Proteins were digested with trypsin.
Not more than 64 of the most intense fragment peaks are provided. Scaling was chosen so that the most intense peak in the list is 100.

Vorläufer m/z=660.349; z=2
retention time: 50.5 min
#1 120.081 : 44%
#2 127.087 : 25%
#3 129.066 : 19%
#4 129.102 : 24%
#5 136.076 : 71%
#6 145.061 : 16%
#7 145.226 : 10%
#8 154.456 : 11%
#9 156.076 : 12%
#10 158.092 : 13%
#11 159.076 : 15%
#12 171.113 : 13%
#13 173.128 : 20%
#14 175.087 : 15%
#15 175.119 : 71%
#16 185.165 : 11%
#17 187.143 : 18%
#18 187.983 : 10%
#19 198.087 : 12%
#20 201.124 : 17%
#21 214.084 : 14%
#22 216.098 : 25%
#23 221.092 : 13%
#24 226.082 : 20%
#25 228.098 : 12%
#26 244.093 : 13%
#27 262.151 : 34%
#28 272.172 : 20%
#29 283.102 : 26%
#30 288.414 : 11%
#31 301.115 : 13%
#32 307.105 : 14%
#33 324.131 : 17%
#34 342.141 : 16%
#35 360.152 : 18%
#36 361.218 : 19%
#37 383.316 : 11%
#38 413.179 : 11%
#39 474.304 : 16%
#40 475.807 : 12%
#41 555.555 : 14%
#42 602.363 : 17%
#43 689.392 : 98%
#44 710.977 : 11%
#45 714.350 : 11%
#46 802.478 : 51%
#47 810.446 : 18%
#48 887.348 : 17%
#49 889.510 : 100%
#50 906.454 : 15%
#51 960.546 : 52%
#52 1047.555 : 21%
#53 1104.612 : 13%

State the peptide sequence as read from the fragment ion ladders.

In neutral form, the 2+ precursor at m/z 660.349 has a mass of 1318.683 Da.

y series, reading in from the C-terminus, initial value water plus a proton (19.018):
y1 175.119: +156.101 = R
y2 262.151: +87.032 = S
y3 361.218: +99.067 = V
y4 474.304: +113.086 = L/I
y5 602.363: +128.059 = Q
y6 689.392: +87.029 = S
y7 802.478: +113.086 = L/I
y8 889.510: +87.032 = S
y9 960.546: +71.036 = A
y11 1104.612: +144.066 = a gap, perhaps G + S
The last y ion falls 215.08 short of MH+, which corresponds to a gap, perhaps N + T, or Q + S

b ladder from the N-terminus, baseline proton = 1.007:
b ion 129.066: +128.059 = a gap, perhaps Q, or A + G
b ion 216.098: +87.032 = S
b ion 360.152: +144.054 = a gap, perhaps G + S

That gives [128.059 Da]S[144.054 Da]ASLSQLVSR; these steps do not settle the rest. Each L may be isoleucine.

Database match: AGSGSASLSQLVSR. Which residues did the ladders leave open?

128.059 Da is AG, whose residues add up to 128.059.
144.054 Da is GS, whose residues add up to 144.053.
The peptide's calculated mass is 1318.684 Da.

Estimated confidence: 99%
Assigned peaks: 889.510 -> y8, 689.392 -> y6, 175.119 -> y1, 960.546 -> y9, 802.478 -> y7, 262.151 -> y2, 216.098 -> b3, 173.128 -> int(SL-CO), 129.066 -> b2, 361.218 -> y3, 360.152 -> b5, 201.124 -> int(SL), 602.363 -> y5, 342.141 -> b5-H2O, 474.304 -> y4, 145.061 -> int(GS), 159.076 -> int(SA), 1104.612 -> y11, 158.092 -> y1-NH3, 198.087 -> b3-H2O, 413.179 -> b6-H2O